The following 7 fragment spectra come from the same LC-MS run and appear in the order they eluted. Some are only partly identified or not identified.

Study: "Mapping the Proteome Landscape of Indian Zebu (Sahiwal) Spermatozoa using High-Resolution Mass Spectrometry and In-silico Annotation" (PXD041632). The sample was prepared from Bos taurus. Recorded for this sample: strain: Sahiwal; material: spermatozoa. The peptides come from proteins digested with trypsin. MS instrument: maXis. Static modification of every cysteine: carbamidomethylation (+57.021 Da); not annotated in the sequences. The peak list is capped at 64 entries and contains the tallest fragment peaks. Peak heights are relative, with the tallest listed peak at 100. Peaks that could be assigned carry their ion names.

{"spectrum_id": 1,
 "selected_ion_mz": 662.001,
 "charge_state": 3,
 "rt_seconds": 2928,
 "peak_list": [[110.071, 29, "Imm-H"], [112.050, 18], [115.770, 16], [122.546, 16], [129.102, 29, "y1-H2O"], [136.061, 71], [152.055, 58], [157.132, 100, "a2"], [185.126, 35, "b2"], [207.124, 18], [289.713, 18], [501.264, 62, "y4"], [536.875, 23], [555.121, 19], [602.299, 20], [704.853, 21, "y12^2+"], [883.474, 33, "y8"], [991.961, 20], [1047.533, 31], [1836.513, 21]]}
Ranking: {"ALTGTMPHQYPALTPEQK as its M+1 isotope": "low"}

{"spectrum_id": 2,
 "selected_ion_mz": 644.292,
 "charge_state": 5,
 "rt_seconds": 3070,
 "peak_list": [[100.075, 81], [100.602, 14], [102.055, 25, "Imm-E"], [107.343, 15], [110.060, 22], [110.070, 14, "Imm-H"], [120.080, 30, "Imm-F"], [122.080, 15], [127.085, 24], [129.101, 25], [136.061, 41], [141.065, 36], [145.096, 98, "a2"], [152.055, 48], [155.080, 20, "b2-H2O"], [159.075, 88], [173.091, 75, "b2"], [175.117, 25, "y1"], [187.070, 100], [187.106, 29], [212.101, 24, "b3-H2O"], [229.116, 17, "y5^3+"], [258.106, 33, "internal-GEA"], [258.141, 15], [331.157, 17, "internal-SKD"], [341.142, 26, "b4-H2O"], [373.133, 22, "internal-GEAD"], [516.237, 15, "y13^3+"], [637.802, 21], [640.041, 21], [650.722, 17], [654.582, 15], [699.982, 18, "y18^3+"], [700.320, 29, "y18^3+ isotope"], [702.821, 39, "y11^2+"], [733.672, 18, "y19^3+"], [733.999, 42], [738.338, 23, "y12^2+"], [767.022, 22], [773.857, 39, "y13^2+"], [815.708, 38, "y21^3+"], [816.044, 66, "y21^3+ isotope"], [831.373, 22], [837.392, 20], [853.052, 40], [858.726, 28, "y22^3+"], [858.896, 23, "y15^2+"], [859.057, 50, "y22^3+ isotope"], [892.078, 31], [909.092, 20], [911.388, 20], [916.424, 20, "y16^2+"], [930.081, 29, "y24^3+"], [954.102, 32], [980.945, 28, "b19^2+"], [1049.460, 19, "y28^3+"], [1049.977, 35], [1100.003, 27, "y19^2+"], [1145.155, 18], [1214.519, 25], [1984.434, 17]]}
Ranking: {"ATGEADVEFVTHEDAVAAM[Oxidation]SKDKNNMQHR": "fairly high"}
Elemental formula: C132H209N41O49S2

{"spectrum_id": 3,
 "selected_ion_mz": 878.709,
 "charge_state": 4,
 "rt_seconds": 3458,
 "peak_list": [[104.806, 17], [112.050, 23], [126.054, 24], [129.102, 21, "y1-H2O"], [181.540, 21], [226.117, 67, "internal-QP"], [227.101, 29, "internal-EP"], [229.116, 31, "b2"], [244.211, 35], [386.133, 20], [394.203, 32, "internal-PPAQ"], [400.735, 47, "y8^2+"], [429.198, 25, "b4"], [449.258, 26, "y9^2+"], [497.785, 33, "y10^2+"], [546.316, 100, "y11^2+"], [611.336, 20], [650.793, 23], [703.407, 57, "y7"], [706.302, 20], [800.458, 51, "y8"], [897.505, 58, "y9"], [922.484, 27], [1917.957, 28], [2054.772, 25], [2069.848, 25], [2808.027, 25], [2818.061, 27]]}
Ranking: {"VEAEPEPPAQPQPQPEPIKEEVPPPPPPPPAPK as its M+1 isotope": "low"}

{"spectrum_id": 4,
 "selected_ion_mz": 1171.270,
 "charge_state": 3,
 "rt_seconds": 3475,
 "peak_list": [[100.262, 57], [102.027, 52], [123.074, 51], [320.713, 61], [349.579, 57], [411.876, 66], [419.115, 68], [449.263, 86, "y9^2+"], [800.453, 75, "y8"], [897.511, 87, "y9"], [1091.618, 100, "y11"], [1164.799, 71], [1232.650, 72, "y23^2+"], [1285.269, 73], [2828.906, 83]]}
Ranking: {"VEAEPEPPAQPQ[Deamidated]PQPEPIKEEVPPPPPPPPAPK": "very low", "VEAEPEPPAQPQPQPEPIKEEVPPPPPPPPAPK as its M+1 isotope": "very low", "VEAEPEPPAQPQPQ[Deamidated]PEPIKEEVPPPPPPPPAPK": "very low"}
A deamidated peptide is hard to tell from a heavier isotope of the unmodified one.

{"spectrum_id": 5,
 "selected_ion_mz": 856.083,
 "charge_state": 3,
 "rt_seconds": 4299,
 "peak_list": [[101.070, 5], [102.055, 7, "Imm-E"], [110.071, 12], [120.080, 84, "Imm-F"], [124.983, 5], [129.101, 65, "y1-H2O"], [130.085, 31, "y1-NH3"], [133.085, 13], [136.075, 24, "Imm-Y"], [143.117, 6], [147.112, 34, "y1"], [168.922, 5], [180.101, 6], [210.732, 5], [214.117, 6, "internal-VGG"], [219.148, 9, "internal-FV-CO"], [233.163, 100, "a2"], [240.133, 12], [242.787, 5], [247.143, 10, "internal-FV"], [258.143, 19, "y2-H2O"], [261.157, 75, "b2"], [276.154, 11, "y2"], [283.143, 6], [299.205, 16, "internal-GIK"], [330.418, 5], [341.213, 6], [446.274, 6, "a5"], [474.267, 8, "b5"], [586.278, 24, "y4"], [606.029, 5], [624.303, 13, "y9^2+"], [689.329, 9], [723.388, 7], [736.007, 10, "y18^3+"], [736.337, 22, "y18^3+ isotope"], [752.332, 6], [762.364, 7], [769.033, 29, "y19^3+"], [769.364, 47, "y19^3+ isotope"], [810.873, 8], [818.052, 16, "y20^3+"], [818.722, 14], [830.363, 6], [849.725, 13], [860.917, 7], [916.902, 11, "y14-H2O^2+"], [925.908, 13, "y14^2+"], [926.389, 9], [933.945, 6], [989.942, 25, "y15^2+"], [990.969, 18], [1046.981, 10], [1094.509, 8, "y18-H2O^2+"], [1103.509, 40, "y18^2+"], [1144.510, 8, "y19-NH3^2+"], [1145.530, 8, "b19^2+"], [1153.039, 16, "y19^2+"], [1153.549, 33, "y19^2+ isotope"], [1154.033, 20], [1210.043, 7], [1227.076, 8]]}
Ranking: {"IFVGGIKEDTEEYNLRDYFEK as its M+1 isotope": "fairly high"}
Elemental formula: C117H173N27O38

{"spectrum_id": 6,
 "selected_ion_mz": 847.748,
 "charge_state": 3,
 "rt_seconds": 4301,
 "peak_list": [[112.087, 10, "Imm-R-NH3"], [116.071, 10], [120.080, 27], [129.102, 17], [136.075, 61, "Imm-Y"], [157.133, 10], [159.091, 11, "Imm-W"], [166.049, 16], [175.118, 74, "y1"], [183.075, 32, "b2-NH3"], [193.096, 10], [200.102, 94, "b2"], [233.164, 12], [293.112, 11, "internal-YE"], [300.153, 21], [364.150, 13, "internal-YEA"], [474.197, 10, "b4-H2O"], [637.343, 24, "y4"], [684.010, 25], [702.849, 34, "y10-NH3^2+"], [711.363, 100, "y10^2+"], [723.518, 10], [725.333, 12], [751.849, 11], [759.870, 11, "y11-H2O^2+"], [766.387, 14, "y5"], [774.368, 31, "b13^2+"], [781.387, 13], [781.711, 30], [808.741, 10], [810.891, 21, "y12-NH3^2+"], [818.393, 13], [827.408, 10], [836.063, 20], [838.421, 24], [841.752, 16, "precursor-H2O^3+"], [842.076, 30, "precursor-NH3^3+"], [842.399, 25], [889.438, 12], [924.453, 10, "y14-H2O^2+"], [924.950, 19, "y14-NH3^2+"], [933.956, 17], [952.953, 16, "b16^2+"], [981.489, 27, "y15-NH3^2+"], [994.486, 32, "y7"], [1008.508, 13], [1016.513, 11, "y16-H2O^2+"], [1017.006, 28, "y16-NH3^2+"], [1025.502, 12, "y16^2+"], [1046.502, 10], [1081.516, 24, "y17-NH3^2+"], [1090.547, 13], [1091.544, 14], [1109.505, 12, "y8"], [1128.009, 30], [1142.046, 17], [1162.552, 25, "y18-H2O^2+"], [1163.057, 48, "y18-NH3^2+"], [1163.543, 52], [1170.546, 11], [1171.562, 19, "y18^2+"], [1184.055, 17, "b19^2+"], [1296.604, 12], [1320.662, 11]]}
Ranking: {"AQYEALVETN[Deamidated]RRDVEEWYIR": "fairly high"}
Elemental formula: C112H169N31O37

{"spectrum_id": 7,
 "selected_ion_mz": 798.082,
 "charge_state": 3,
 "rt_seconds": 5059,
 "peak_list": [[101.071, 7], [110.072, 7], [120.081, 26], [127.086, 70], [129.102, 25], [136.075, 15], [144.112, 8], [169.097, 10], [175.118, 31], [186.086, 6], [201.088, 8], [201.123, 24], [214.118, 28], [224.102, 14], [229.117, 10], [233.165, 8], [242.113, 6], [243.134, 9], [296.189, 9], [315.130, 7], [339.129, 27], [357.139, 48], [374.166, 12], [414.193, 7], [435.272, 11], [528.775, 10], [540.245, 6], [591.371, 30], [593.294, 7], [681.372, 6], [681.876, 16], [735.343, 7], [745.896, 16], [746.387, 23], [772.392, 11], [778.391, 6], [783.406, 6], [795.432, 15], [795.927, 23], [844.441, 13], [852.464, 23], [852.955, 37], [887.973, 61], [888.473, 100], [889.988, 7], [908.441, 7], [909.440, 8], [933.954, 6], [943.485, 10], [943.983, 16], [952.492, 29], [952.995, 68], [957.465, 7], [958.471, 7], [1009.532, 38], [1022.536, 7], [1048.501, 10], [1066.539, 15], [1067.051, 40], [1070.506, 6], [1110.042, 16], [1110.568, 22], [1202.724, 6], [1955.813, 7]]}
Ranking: unassigned